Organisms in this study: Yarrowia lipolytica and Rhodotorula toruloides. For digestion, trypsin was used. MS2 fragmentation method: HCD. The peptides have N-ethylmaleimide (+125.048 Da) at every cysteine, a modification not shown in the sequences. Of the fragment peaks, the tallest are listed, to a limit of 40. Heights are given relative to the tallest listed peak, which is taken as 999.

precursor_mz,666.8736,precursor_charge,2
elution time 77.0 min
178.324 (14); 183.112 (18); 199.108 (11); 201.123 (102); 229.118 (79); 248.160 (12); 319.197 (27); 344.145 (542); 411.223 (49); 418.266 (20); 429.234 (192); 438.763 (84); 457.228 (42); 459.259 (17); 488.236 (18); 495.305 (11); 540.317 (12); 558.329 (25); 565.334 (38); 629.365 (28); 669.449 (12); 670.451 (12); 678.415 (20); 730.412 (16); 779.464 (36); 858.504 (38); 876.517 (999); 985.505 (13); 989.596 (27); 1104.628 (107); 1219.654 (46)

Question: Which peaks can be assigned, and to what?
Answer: 248.160 [y2 +TK], 319.197 [y3 +A], 418.266 [y4 +V], 565.334 [y5 +F], 678.415 [y6 +I], 779.464 [y7 +T], 876.517 [y8 +P], 438.763 [y8^2], 989.596 [y9 +I], 495.305 [y9^2], 1104.628 [y10 +D], 1219.654 [y11 +D], 229.118 [b2 +LD], 344.145 [b3 +D], 457.228 [b4 +I], 858.504 [y8-18], 201.123 [a2], 429.234 [a4], 199.108 [internal PT], 459.259 [internal PTIF], 558.329 [internal PTIFV], 629.365 [internal PTIFVA]

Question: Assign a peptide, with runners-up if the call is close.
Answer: LDDIPTIFVATK (confident)